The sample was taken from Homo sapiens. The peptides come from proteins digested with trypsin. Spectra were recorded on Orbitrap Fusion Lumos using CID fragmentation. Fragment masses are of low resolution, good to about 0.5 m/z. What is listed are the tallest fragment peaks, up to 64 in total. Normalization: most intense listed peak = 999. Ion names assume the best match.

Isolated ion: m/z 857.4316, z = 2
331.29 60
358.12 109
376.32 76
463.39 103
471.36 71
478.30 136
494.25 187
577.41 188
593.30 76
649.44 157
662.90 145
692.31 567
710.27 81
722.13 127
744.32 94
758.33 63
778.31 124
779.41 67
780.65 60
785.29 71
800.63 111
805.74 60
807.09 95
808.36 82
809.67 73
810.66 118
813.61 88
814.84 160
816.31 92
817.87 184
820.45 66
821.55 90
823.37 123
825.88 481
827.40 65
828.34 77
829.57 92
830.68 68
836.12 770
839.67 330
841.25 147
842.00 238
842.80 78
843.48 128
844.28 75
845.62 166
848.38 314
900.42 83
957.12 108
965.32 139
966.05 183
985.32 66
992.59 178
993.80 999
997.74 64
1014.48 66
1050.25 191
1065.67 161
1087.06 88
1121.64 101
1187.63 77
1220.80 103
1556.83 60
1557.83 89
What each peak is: 376.32 = y1, 463.39 = y2, 494.25 = b2, 593.30 = b3, 649.44 = y3, 823.37 = b5, 848.38 = p-H2O++, 992.59 = y6, 1121.64 = y7, 1220.80 = y8
Call: (tmt)-C(mmts)DVETLEWSK(tmt) (0.90)
Elemental formula: C69[13C]8H122N14[15N]2O23S2 | Calculated monoisotopic mass: 1712.8519 Da | Matched intensity: 15% | Cleavages seen: 7 of 9 | Neutral mass: 1712.849 Da | Order taken from the database: C1-D2, L6-E7